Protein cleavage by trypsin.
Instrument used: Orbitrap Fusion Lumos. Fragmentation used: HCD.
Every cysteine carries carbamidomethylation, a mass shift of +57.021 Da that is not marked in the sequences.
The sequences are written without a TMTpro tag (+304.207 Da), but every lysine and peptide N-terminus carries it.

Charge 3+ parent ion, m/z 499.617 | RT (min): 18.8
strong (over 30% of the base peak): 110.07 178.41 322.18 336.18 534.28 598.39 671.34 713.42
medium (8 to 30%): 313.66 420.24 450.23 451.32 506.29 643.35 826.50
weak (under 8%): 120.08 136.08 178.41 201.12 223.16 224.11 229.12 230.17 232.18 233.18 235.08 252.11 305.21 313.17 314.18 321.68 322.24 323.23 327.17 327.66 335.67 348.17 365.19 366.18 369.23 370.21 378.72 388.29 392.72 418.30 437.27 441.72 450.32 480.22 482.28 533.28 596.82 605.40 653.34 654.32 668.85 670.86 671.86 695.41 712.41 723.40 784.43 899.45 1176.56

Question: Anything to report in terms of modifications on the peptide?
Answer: Nope.

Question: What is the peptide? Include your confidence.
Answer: {"DNHIDFK": "high, 99%"}

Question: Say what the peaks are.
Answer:
Imm-H 110.07
Imm-F 120.08
internal ID-CO 201.12
internal NH-CO 224.11
internal ID 229.12
internal NH 252.11
tag ion 305.21
b3-H2O++ 327.17
b3-NH3++ 327.66
b3++ 336.18
internal NHI 365.19
internal HID 366.18
b4++ 392.72
b1 420.24
b5-NH3++ 441.72
b5++ 450.23
y1 451.32
internal NHID 480.22
y5++ 482.28
a2 506.29
b2 534.28
y2 598.39
a3 643.35
b3-H2O 653.34
b3-NH3 654.32
b3 671.34
y3-H2O 695.41
y3 713.42
b4 784.43
y4 826.50
b5 899.45